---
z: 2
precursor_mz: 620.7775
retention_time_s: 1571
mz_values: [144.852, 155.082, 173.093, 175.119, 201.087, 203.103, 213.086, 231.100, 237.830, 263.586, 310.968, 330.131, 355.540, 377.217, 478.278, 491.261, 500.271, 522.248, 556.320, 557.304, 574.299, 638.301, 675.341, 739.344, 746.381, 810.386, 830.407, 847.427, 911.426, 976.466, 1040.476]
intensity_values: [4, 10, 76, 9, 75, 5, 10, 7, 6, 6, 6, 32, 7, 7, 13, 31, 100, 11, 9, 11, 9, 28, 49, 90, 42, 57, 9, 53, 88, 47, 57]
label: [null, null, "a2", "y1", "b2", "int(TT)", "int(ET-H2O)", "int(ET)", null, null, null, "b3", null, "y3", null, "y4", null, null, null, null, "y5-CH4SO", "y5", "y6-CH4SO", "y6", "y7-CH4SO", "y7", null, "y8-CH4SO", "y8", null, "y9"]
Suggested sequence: AEETATM[Oxidation]NTTR
How sure: confident
Modified residues: oxidation on M7
Chemical formula: C47H81N15O22S
Calculated mass: 1239.5401 Da
Explained intensity: 75%
Cleavages seen: 8 of 10
Precursor neutral mass: 1239.540 Da
Residues whose order the peaks leave open: A1-E2

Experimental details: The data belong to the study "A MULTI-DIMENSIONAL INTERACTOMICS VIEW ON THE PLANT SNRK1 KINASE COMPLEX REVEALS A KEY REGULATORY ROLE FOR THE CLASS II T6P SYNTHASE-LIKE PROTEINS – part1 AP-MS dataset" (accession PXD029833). The specimen is from Arabidopsis thaliana. Proteolysis was carried out with trypsin.